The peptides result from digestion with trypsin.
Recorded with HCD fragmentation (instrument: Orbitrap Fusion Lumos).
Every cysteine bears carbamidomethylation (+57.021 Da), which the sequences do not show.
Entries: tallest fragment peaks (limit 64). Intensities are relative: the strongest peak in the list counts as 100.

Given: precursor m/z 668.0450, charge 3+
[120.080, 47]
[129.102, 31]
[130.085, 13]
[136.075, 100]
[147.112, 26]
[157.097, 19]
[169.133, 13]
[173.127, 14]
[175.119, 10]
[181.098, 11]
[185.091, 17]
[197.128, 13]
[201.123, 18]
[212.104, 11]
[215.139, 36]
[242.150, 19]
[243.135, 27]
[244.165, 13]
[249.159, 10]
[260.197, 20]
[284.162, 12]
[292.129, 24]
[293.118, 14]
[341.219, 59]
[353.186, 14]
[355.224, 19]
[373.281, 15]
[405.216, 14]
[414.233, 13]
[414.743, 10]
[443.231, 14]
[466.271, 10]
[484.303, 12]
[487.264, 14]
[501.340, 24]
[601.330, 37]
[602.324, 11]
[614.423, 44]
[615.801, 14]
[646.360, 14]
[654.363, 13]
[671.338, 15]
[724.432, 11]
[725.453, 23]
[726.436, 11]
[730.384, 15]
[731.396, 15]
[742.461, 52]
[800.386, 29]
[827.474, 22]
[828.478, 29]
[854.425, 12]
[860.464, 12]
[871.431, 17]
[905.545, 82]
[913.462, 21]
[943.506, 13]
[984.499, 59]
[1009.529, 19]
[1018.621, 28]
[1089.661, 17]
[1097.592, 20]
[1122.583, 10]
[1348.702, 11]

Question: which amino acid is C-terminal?
Lysine [K].

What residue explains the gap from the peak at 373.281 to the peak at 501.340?
Gap: 128.059 | Match: glutamine (Q) | Residue mass: 128.059

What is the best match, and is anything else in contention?
LENGKEELALYQIQLLK
Confidence: 99%
Other possibilities: nothing close

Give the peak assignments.
129.102: y1-H2O
130.085: y1-NH3
136.075: immonium Y
147.112: y1
215.139: a2
242.150: int(QI)
243.135: b2
260.197: y2
292.129: int(YQ)
373.281: y3
405.216: int(LYQ)
501.340: y4
614.423: y5
671.338: b6
725.453: y6-NH3
800.386: b7
905.545: y7
913.462: b8
984.499: b9
1018.621: y8
1089.661: y9
1097.592: b10

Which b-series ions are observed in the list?
b2, b6, b7, b8, b9 and b10.

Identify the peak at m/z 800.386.
For m/z 800.386, the assignment is b7: the first 7 residues (LENGKEE), charge 1+.